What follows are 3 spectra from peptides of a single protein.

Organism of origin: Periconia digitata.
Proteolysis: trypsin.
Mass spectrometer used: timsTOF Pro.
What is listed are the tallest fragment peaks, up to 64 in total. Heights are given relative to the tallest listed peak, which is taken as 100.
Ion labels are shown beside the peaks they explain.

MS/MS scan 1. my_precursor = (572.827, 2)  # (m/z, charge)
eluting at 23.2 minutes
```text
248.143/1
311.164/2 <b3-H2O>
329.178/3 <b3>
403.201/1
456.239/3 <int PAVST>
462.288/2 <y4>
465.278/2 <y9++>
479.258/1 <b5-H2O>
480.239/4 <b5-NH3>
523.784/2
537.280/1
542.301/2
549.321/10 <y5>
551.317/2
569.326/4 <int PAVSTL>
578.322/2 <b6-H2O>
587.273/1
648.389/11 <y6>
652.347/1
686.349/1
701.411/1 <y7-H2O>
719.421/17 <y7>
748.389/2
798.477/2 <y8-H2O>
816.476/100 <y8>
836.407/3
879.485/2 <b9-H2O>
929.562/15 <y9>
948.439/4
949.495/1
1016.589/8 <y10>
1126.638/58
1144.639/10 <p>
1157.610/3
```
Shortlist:
- QSLPAVSTLTK - 99%

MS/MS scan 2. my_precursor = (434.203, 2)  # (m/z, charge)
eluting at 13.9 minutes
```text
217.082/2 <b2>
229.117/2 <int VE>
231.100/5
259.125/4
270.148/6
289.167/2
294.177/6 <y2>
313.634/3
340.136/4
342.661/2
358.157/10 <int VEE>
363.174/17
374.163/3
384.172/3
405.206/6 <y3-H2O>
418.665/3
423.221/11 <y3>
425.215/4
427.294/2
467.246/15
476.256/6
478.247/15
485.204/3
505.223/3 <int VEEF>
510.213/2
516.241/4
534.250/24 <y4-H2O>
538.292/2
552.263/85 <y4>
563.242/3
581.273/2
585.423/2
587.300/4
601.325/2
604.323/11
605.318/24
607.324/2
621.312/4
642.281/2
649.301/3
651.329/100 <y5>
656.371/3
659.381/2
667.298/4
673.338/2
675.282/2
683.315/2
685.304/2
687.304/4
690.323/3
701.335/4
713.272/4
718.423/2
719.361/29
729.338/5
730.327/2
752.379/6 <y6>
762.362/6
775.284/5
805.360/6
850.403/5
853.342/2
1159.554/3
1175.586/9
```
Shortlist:
- DTVEEFK - 98%

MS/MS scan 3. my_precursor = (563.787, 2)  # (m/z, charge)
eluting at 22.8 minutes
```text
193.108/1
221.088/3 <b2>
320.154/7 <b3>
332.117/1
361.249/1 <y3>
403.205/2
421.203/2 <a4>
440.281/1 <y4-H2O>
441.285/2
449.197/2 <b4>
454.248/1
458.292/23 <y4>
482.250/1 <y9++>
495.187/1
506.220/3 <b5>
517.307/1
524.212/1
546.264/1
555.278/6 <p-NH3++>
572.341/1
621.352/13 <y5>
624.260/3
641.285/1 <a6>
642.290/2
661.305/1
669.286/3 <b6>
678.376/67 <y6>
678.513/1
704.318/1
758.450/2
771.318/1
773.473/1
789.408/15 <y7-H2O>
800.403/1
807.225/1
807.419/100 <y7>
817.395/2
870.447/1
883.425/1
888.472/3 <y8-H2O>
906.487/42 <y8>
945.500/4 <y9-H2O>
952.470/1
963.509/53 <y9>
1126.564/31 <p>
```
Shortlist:
- YGVEGYPTLK - 99%

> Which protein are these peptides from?
Protein disulfide-isomerase (PDIGIT_LOCUS11602, A0A9W4UND8).

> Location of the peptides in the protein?
YGVEGYPTLK (86-95), QSLPAVSTLTK (122-132), DTVEEFK (133-139).

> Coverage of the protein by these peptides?
They cover 28 of 535 residues (5%).